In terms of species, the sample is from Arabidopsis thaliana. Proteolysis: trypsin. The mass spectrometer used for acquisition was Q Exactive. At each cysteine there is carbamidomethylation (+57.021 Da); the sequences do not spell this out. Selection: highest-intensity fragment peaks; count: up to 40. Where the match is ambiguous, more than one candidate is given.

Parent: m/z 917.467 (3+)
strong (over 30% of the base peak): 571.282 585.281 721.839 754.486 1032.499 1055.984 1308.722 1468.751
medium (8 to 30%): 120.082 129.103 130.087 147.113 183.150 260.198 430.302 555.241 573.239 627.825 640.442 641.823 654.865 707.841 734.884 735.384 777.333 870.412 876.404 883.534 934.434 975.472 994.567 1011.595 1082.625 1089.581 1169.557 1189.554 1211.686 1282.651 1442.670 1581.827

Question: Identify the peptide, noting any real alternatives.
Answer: FSGGSHGFVVGHICPEAQEGGPIGLIK (confidence 99%)

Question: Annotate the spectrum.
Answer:
1308.72 → y13
585.28 → b12 2+
1032.50 → b11
1468.75 → y14
721.84 → b14 2+
754.49 → y8
1055.98 → b21 2+
1082.63 → y11
430.30 → y4
975.47 → b10
1169.56 → b12
147.11 → y1
641.82 → b13 2+
654.87 → y13 2+
120.08 → F immonium
876.40 → b9
260.20 → y2
883.53 → y9
129.10 → y1-H2O
1282.65 → b13
777.33 → b8
573.24 → b6
640.44 → y6
555.24 → b6-H2O
1442.67 → b14
870.41 → b17 2+
735.38 → y14 2+ iso1
934.43 → b18 2+
734.88 → y14 2+
130.09 → y1-NH3
1011.60 → y10
1089.58 → y21 2+
1211.69 → y12
994.57 → y10-NH3
1581.83 → y15
1189.55 → b24 2+

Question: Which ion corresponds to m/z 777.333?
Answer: That peak, m/z 777.333, is b8: the first 8 residues (FSGGSHGF), charge 1+.

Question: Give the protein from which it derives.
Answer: Dihydroxy-acid dehydratase, chloroplastic (DHAD, Q9LIR4), residues 522 to 548.

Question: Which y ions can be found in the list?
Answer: y1, y2, y4, y6, y8, y9, y10, y11, y12, y13, y14, y15 and y21.

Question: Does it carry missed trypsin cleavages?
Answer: Missed sites: 0.